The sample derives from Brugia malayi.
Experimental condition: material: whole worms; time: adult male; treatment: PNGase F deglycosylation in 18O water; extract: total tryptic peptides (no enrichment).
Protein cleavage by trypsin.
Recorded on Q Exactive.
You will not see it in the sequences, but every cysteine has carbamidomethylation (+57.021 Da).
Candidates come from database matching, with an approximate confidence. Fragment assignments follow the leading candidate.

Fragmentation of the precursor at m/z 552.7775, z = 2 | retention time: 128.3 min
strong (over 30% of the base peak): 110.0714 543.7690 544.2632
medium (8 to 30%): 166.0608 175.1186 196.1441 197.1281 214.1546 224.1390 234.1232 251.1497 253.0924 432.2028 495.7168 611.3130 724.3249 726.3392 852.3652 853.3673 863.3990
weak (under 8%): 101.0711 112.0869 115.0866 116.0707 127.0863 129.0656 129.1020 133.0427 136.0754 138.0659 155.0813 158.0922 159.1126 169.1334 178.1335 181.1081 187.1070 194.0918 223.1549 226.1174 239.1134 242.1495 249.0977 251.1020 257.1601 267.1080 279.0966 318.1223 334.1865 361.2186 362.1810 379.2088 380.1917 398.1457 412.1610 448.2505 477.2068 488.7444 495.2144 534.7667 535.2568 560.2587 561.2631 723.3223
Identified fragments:
y1	175.1186
y3	361.2186
y4	448.2505
y5	611.3130
y6	726.3392
y7	863.3990
y7 2+	432.2028
y8 2+	488.7444
b2	242.1495
b3	379.2088
y1-NH3	158.0922
y2-NH3	257.1601
b2-H2O	224.1390
b3-NH3	362.1810
b4-NH3	477.2068
a1	101.0711
a2	214.1546
precursor-H2O 2+	543.7690
precursor-NH3 2+	544.2632
int(SV-CO)	159.1126
int(SV)	187.1070
int(YS)	251.1020
int(HD)	253.0924
int(DY)	279.0966
imm. H	110.0714
imm. R-NH3	112.0869
imm. Y	136.0754
Ranking:
1) QLHDYSSVR	99%
Modifications: none
Formula: C47H73N15O16
Error: +4.0 ppm
Intensity explained: 60%
Bond coverage: 7 of 8
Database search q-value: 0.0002
Probably co-isolated: IHEYGPACR (2+, m/z 551.76): b2 251.1497, b3 380.1917, y5 560.2587, y6 723.3223, y7 852.3652